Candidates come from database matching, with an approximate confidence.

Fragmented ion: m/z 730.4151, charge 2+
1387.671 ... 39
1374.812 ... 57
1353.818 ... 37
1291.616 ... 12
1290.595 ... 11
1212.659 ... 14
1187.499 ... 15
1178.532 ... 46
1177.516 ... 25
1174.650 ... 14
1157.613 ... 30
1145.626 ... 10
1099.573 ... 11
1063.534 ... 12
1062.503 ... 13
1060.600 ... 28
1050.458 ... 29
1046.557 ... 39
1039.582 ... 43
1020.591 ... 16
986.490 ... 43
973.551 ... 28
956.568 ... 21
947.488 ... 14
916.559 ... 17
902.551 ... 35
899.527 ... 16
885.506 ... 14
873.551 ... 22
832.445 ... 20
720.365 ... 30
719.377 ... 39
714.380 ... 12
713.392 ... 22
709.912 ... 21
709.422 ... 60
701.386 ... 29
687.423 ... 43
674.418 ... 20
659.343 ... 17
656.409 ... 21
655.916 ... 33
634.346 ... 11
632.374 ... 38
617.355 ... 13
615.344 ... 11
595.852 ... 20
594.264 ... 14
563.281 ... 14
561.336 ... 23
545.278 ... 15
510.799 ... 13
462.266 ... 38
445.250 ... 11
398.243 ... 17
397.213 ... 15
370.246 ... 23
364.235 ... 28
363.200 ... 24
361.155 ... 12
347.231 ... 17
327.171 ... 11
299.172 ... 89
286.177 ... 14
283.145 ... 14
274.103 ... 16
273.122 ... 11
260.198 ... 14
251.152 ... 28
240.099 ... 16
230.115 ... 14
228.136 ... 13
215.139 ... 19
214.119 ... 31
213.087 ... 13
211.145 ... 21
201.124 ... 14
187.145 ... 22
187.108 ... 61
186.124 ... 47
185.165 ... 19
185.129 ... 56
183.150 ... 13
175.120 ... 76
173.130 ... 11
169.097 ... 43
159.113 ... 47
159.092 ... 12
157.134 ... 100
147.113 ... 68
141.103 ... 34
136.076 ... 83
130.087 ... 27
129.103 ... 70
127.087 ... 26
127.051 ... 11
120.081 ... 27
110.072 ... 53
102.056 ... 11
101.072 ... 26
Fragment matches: 175.12: y1 +R | 363.20: y3 +TS | 462.27: y4 +V | 561.34: y5 +V | 674.42: y6 +L | 902.55: y8 +GK[Carbamyl] | 1060.60: y10 +SA | 1174.65: y11 +N | 187.11: b2 +SV | 286.18: b3 +V | 656.41: y6-18 | 885.51: y8-17 | 956.57: y9-17 | 1157.61: y11-17 | 169.10: b2-18 | 634.35: b13-18^2+ | 159.11: a2
Likeliest peptide: SVVNSAGK[Carbamyl]LVVTSR
Estimated probability: 90%
Also possible: none
Mods: carbamylation on K8
Bond coverage: 9 of 13
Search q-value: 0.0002
From protein: DNA-directed RNA polymerase subunit beta' (rpoC, A0A7H8UAG5)
Position in protein: 965-978
Measured neutral mass: 1458.816 Da
Residues the ladder does not order: S1-V2, S5-A6, G7-K8, T12-S13

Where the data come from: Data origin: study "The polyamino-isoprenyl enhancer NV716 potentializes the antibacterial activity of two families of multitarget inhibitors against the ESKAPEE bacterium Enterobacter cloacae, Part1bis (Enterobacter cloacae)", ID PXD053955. Sampled organism(s): Enterobacter cloacae. Conditions of this sample: strain: ATCC 23355; material: cell lysate; extract: streptavidin enrichment of click-labelled proteins. Proteolytic enzyme: trypsin. Acquisition was done on Q Exactive Plus. Fragment m/z values are singly charged equivalents where a charge could be assigned, and as recorded otherwise.